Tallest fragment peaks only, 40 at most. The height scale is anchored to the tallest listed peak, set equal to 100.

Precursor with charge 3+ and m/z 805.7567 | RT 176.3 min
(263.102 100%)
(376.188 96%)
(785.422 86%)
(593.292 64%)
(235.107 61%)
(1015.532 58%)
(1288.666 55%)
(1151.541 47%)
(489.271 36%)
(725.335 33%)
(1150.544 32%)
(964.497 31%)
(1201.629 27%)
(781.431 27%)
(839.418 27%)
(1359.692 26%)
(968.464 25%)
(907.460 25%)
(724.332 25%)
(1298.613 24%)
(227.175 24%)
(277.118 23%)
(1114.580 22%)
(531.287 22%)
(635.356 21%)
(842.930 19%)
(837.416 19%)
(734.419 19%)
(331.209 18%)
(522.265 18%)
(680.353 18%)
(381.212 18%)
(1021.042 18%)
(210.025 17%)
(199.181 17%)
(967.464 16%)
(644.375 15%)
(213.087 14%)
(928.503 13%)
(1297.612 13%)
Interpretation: DFILLEDPLASSVSFHIAEGVR
Probability: 99%
Error: +0.0 ppm; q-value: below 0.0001; Protein's organism: Caenorhabditis elegans; Precursor neutral mass: 2414.248 Da; Stretches of unproven order: D1-F2, P8-L9, S12-V13, A18-E19, G20-R22
Ions assigned:
199.181	internal IL-CO
213.087	internal DP
227.175	internal IL
235.107	a2
263.102	b2
331.209	y3
376.188	b3
489.271	b4
531.287	y5
644.375	y6
680.353	y13²⁺
781.431	y7
785.422	y15²⁺
842.930	y16²⁺
907.460	y17²⁺
928.503	y8
1015.532	y9
1201.629	y11
1288.666	y12
1359.692	y13

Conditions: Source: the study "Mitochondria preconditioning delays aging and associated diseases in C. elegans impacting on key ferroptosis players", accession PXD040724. organism=Caenorhabditis elegans. Recorded for this sample: material: whole worms; extract: tryptic digest of worm lysate. The proteins were cleaved with trypsin. The data come from Q Exactive.